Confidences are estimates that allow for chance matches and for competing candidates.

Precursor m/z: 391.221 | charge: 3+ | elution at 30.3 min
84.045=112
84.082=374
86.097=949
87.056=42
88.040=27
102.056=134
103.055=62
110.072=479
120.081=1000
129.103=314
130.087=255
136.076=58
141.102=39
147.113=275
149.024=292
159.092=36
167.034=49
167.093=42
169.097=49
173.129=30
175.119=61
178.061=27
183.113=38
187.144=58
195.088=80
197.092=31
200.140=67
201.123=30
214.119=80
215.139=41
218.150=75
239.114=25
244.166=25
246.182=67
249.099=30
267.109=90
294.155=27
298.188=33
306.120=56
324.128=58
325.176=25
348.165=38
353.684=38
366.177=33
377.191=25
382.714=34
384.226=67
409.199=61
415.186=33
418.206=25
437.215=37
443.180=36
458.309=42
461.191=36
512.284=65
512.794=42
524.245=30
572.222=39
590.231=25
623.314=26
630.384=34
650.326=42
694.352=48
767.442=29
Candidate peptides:
* FGSLHEVALAK | 90%
* FISGHLEAVAK | 5%
The evidence is split between these peptides.
Modifications: none | Molecular formula: C54H86N14O15 | Calculated mass: 1170.6397 Da | Matched intensity: 69% | Cleavages seen: 5 of 10 | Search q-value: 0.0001 | Precursor neutral mass: 1170.641 Da | Residues the ladder does not order: G2-L4, E6-L9
Ions assigned under the best match: 84.045 [immonium E-H2O], 84.082 [immonium K-NH3], 86.097 [immonium L/I], 102.056 [immonium E], 110.072 [immonium H], 120.081 [immonium F], 129.103 [y1-H2O], 130.087 [y1-NH3], 147.113 [y1], 200.140 [y2-H2O], 201.123 [y2-NH3], 218.150 [y2], 239.114 [HE-CO internal], 249.099 [HE-H2O internal], 267.109 [HE internal], 348.165 [HEV-H2O internal], 366.177 [HEV internal], 384.226 [y7^2], 437.215 [HEVA internal], 512.794 [y10^2], 630.384 [y6], 767.442 [y7]

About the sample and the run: Enzymatic digestion was performed using trypsin. Frag. method: HCD.